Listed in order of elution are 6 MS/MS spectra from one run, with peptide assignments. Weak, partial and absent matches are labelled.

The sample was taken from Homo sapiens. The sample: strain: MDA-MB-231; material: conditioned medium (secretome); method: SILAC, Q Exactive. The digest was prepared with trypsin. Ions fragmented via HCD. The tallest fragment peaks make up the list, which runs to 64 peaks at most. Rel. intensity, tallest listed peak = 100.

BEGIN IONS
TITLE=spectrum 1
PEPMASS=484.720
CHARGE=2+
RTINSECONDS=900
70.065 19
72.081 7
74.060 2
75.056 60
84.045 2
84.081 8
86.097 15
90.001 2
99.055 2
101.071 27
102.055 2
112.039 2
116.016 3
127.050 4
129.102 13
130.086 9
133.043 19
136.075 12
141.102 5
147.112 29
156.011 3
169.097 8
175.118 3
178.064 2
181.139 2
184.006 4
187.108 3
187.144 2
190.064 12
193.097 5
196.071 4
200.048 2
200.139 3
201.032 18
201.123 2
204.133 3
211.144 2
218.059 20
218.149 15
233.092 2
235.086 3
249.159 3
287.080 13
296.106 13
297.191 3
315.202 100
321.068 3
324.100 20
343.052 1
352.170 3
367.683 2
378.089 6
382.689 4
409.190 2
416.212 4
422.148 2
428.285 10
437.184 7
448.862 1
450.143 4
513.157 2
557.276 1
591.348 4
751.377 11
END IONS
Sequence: GC[+57.0215]C[+57.0215]YIPAK, probability 99%
Intensity explained: 64%
Bonds covered: 6 of 7
Protein: Lysosomal alpha-glucosidase (GAA, P10253)
Taxon: Homo sapiens
Precursor neutral mass: 967.425 Da
Labelled peaks: P immonium = 70.065, K-17 immonium = 84.081, L/I immonium = 86.097, y(1)-18 = 129.102, y(1)-17 = 130.086, C(cam) immonium = 133.043, Y immonium = 136.075, internal PA-28 = 141.102, y(1) = 147.112, internal PA = 169.097, a(2) = 190.064, b(2)-18 = 200.048, y(2)-18 = 200.139, y(2)-17 = 201.123, internal IP = 211.144, b(2) = 218.059, y(2) = 218.149, internal C[+57.0215]Y-28 = 296.106, y(3)-18 = 297.191, y(3) = 315.202, internal C[+57.0215]C[+57.0215] = 321.068, internal C[+57.0215]Y = 324.100, y(6)-17^2 = 367.683, b(3) = 378.089, y(4) = 428.285, internal C[+57.0215]YI = 437.184, y(5) = 591.348, y(6) = 751.377

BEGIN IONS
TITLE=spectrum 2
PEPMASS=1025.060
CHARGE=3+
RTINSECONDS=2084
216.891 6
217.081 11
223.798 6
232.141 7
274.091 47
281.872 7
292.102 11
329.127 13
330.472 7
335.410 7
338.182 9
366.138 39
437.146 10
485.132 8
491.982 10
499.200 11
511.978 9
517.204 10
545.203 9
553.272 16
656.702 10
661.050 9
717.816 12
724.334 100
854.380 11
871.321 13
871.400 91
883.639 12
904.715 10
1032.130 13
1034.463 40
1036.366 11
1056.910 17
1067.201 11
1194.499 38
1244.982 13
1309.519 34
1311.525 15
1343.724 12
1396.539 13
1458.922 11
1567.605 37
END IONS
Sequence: YSSEFC[+57.0215]STPAC[+57.0215]SEGNSDC[+57.0215]YFGNGSAYR, probability 90%
Intensity explained: 55%
Bonds covered: 9 of 26
Protein: Tissue-type plasminogen activator (PLAT, P00750)
Taxon: Homo sapiens
Precursor neutral mass: 3072.158 Da
Labelled peaks: internal SE = 217.081, internal PAC[+57.0215] = 329.127, y(2) = 338.182, internal EFC[+57.0215] = 437.146, internal PAC[+57.0215]SE = 545.203, y(5) = 553.272, y(7) = 724.334, y(8)-17 = 854.380, y(8) = 871.400, y(9) = 1034.463, y(10) = 1194.499, y(11) = 1309.519, y(12) = 1396.539, y(14) = 1567.605

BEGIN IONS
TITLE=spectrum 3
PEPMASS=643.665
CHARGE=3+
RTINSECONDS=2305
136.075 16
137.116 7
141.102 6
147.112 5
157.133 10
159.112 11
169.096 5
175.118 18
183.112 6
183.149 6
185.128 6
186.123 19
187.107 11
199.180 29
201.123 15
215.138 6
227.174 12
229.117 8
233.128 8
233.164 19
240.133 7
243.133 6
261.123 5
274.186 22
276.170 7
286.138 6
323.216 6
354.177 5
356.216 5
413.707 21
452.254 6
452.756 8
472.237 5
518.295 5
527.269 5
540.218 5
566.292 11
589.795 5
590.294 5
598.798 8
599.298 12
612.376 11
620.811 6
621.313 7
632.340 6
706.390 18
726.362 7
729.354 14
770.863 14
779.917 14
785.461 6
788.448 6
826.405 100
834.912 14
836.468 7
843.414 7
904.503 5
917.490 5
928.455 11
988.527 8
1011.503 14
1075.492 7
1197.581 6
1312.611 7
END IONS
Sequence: LFKEVDGEGKPYYEVR, probability 99%
Intensity explained: 51%
Bonds covered: 10 of 15
Protein: Dipeptidyl peptidase 3 (DPP3, Q9NY33)
Taxon: Homo sapiens
Precursor neutral mass: 1927.973 Da
Labelled peaks: Y immonium = 136.075, y(1) = 175.118, b(3)-18^2 = 186.123, internal EV-28 = 201.123, internal EV = 229.117, internal PY-28 = 233.128, a(2) = 233.164, internal PY = 261.123, y(2) = 274.186, internal FK = 276.170, y(6)^2 = 413.707, internal KEVD = 472.237, b(4) = 518.295, y(4) = 566.292, y(10)-18^2 = 590.294, y(10)^2 = 599.298, y(5) = 729.354, y(13)^2 = 770.863, y(6) = 826.405, y(14)^2 = 834.912, y(10) = 1197.581, y(11) = 1312.611

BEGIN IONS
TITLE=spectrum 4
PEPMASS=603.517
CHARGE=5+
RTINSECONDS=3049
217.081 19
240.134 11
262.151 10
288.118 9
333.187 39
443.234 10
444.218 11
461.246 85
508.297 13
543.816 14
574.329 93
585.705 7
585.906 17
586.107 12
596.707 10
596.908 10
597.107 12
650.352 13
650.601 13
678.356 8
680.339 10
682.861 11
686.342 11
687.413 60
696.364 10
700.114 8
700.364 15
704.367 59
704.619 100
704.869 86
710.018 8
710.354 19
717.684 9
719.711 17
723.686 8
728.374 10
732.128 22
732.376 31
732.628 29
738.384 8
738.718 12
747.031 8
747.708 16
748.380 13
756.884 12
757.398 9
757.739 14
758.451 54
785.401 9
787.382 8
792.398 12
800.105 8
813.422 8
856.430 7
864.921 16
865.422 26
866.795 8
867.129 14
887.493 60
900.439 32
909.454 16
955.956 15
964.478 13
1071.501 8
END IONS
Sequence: AQSEAEKLAKERQEAEEAKEALLQASR, probability 99%
Intensity explained: 40%
Bonds covered: 12 of 26
Protein: Moesin (MSN, P26038)
Taxon: Homo sapiens
Precursor neutral mass: 3012.549 Da
Labelled peaks: y(2) = 262.151, internal SEA = 288.118, y(3) = 333.187, y(4)-18 = 443.234, y(4)-17 = 444.218, y(4) = 461.246, y(9)^2 = 508.297, y(10)^2 = 543.816, y(5) = 574.329, y(6) = 687.413, y(19)^3 = 719.711, y(7) = 758.451, y(21)^3 = 800.105, y(23)^3 = 866.795, y(23)^3 13C = 867.129, y(8) = 887.493, b(17)-17^2 = 955.956, b(17)^2 = 964.478

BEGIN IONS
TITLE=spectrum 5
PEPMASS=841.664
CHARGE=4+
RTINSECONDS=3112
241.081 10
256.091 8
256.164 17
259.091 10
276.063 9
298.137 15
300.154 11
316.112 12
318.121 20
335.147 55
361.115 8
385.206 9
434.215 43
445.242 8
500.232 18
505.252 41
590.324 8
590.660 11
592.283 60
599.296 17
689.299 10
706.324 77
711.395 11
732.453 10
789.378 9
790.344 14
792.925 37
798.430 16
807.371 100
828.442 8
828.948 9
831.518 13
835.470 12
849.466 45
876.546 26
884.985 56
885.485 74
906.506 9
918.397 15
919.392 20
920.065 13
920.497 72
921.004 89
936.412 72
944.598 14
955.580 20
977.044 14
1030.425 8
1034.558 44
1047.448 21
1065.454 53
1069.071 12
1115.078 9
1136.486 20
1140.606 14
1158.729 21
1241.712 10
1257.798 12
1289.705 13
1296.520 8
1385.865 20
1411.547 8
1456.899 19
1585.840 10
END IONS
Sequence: ALAEDVKAWRPALYLAALDC[+57.0215]AEETNSAVC[+57.0215]R, probability 99%
Intensity explained: 81%
Bonds covered: 22 of 29
Protein: Sulfhydryl oxidase 1 (QSOX1, O00391)
Taxon: Homo sapiens
Precursor neutral mass: 3362.627 Da
Labelled peaks: internal EE-18 = 241.081, b(3) = 256.164, internal EE = 259.091, internal DC[+57.0215] = 276.063, internal ALD = 300.154, internal AED = 316.112, y(2)-17 = 318.121, y(2) = 335.147, internal C[+57.0215]AE = 361.115, b(4) = 385.206, y(3) = 434.215, internal PALY = 445.242, b(5) = 500.232, y(4) = 505.252, b(16)^3 = 590.324, b(16)^3 13C = 590.660, y(5) = 592.283, b(6) = 599.296, y(6)-17 = 689.299, y(6) = 706.324, b(13)^2 = 711.395, y(7)-17 = 790.344, b(14)^2 = 792.925, b(8) = 798.430, y(7) = 807.371, b(15)^2 = 849.466, b(16)^2 = 884.985, b(16)^2 13C = 885.485, y(8)-18 = 918.397, y(8)-17 = 919.392, b(17)^2 = 920.497, b(17)^2 13C = 921.004, y(8) = 936.412, b(18)^2 = 977.044, b(19)^2 = 1034.558, y(9)-18 = 1047.448, y(9) = 1065.454, y(10) = 1136.486, b(10) = 1140.606, y(11) = 1296.520, y(12) = 1411.547

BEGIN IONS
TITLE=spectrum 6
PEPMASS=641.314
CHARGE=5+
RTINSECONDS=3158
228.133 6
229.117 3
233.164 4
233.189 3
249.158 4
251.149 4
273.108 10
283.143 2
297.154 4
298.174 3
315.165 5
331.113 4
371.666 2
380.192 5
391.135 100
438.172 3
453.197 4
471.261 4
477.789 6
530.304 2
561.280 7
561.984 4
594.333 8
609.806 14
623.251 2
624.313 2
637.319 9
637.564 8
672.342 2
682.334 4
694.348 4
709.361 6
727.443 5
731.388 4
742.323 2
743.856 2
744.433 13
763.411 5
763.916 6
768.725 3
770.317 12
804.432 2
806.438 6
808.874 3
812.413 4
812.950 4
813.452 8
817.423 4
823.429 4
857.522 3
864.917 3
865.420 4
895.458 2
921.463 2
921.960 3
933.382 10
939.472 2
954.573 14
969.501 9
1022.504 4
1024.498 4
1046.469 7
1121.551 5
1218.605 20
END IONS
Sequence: ANDHQGFYLLNSIIEHMPPESVDQYRK at M+1, probability 80%; or ANDHQGFYLLN[+0.9840]SIIEHMPPESVDQYRK, probability 10%
A deamidated peptide is hard to tell from a heavier isotope of the unmodified one.
Protein: Exportin-2 (CSE1L, P55060)
Taxon: Homo sapiens
Precursor neutral mass: 3201.534 Da (M+1 peak)
Labelled peaks (first sequence): internal LNS-18 = 297.154, internal LNS = 315.165, internal IEH = 380.192, b(4) = 438.172, y(9)^2 = 561.280, y(4) = 594.333, y(10)^2 = 609.806, b(6) = 623.251, y(5) = 709.361, a(7) = 742.323, y(12)^2 = 743.856, b(7) = 770.317, y(14)^2 = 864.917, y(14)^2 13C = 865.420, y(7) = 895.458, y(15)^2 = 921.463, y(15)^2 13C = 921.960, b(8) = 933.382, y(8) = 1024.498, b(9) = 1046.469, y(9) = 1121.551, y(10) = 1218.605